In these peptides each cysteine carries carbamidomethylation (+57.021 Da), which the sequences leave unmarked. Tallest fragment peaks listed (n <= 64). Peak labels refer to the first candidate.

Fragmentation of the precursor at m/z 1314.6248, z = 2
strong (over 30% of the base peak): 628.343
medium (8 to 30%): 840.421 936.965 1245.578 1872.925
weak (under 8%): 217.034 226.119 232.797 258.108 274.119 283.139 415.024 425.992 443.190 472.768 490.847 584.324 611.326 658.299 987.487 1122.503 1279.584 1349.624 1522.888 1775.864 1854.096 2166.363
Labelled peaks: 628.343 (y6) | 840.421 (y8) | 987.487 (y9) | 1279.584 (y11) | 1775.864 (y16) | 1872.925 (y17) | 936.965 (y17(2+)) | 274.119 (b2) | 1122.503 (b11) | 1349.624 (b13) | 611.326 (y6-NH3) | 226.119 (int(PQ)) | 258.108 (int(AEG)) | 283.139 (int(GPQ))
Sequence: SWAEGPQPPTAQVYEFPDPPTSAR - 90%
PTMs: none
Precursor mass error: +2.2 ppm
Share of listed intensity explained: 84%
Bond coverage: 8 of 23
Protein's organism: Homo sapiens

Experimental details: Source species: Homo sapiens. Digestion was done with trypsin. Precursor fragmentation: HCD.